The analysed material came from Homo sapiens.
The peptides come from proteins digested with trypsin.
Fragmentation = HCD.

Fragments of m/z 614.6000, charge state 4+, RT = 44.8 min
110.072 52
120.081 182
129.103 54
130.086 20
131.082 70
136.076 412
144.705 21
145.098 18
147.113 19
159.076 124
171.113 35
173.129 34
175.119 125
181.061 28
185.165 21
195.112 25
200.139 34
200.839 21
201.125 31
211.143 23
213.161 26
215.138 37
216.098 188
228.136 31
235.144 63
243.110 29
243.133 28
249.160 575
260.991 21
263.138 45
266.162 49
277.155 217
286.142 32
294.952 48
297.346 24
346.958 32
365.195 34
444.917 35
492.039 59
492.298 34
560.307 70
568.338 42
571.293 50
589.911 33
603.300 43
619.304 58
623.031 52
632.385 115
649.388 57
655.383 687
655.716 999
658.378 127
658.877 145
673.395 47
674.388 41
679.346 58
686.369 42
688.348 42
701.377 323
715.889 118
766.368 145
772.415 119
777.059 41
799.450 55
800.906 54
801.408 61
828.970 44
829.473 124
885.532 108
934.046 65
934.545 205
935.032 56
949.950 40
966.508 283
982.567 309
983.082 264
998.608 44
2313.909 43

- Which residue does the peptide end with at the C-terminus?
  Arginine [R].

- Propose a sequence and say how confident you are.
  1. YISQPPLLLDVHIHKPMLNAR (90%)

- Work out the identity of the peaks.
  * 175.12 = y1
* 701.38 = y6
* 829.47 = y7
* 658.38 = y11^2
* 715.89 = y12^2
* 828.97 = y14^2
* 934.05 = y16^2
* 623.03 = y16^3
* 982.57 = y17^2
* 655.38 = y17^3
* 277.16 = b2
* 571.29 = b5-H2O
* 249.16 = a2
* 173.13 = internal-IS-CO
* 195.11 = internal-PP
* 200.14 = internal-LN-CO
* 201.13 = internal-IS
* 211.14 = internal-PL
* 216.10 = internal-SQ
* 228.14 = internal-LN
* 266.16 = internal-HK
* 110.07 = Imm-H
* 136.08 = Imm-Y
* 655.72 = y17^3+i
* 658.88 = y11^2+i

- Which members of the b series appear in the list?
  b2.

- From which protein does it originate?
  ER degradation-enhancing alpha-mannosidase-like protein 3 (EDEM3, Q9BZQ6), residues 325 to 345.

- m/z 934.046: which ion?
  m/z 934.046 = y16^2; the last 16 residues (PLLLDVHIHKPMLNAR), charge 2+.